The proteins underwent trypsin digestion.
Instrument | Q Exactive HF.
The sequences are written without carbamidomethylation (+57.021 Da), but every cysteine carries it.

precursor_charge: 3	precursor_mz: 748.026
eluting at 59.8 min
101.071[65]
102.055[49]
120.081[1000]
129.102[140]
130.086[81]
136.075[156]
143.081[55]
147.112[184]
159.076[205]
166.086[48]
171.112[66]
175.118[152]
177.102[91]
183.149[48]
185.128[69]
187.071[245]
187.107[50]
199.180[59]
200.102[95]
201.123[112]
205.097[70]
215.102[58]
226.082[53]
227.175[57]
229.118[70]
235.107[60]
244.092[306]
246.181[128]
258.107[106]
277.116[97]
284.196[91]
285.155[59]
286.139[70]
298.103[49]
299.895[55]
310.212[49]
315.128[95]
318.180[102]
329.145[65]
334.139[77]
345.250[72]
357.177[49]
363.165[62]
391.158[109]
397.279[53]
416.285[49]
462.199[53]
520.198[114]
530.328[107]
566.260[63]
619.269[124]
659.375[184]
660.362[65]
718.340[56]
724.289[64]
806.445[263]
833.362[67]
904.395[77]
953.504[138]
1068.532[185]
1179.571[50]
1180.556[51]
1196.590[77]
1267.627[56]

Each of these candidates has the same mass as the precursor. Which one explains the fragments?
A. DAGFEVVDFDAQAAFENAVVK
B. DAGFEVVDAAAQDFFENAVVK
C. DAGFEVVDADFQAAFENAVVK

Which one? B, DAGFEVVDAAAQDFFENAVVK. The b and y ion matches total 14 for A, 19 for B and 15 for C.

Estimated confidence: 0.99
Ion assignments:
101.071 imm Q
102.055 imm E
120.081 imm F
129.102 y_1-H2O
130.086 y_1-NH3
143.081 int AA
147.112 y_1
159.076 a_2
171.112 int AV
177.102 int GF-CO
187.071 b_2
187.107 int VD-CO
200.102 int AQ
201.123 int EV-CO
205.097 int GF
215.102 int VD
226.082 b_3-H2O
229.118 int EV
244.092 b_3
246.181 y_2
258.107 int DAA
277.116 int FE
285.155 int NAV
286.139 int VDA
315.128 int AQD
329.145 int DAAA
334.139 int GFE
345.250 y_3
357.177 int VDAA
363.165 a_4
391.158 b_4
416.285 y_4
462.199 int AQDF
520.198 b_5
530.328 y_5
619.269 b_6
659.375 y_6
718.340 b_7
806.445 y_7
833.362 b_8
904.395 b_9
953.504 y_8
1068.532 y_9
1179.571 y_10-NH3
1196.590 y_10
1267.627 y_11